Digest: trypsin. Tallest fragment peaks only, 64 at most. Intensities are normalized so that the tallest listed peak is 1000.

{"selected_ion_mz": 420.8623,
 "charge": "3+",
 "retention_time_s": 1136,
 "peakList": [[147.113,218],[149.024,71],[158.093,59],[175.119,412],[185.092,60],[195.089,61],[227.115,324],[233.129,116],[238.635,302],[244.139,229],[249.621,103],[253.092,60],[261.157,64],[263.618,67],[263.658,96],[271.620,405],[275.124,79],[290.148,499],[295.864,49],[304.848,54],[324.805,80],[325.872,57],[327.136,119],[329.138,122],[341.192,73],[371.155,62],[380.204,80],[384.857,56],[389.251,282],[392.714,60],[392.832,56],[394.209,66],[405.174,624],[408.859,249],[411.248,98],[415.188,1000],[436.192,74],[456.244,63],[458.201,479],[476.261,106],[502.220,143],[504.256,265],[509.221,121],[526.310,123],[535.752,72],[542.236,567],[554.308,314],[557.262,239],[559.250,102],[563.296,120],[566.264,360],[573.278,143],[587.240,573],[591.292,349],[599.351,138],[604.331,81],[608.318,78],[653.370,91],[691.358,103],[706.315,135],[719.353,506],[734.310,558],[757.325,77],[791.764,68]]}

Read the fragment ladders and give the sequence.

Precursor neutral mass is 1259.565 Da (m/z 420.8623, charge state 3+).

y-ion ladder, read starting at the C-terminus, from H2O plus a proton (19.018):
y1 175.119: +156.101 = R
y2 290.148: +115.029 = D
y3 405.174: +115.026 = D
y4 542.236: +137.062 = H
y6 757.325: +215.089 = a gap (could be N + T, or Q + S, in either order)
End of the y ladder to MH+: 503.25 = a gap of unknown composition

Here is the b series, read from the N-terminus and starting from a proton (1.007):
b2 244.139: +243.132 = a gap (could be D + K, or R + S, in either order)
b3 341.192: +97.053 = P
b4 504.256: +163.064 = Y
b5 591.292: +87.036 = S
b6 719.353: +128.061 = Q

Reading, N- to C-terminus: {243.132}PYSQHDDR (unresolved stretches are given as masses).

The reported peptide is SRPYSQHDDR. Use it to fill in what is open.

Gap 243.132 -> SR (243.133)
Calculated mass 1259.564 Da; observed 1259.565 Da.

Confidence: very strong
Identified fragments: y1 175.119 | y2 290.148 | y3 405.174 | y4 542.236 | y4++ 271.620 | y6 757.325 | y8++ 509.221 | b2 244.139 | b3 341.192 | b4 504.256 | b5 591.292 | b6 719.353 | y1-NH3 158.093 | y5-NH3++ 327.136 | b2-NH3 227.115 | b5-H2O 573.278 | a4 476.261 | a5 563.296 | a6 691.358 | prec-NH3+++ 415.188 | HD internal 253.092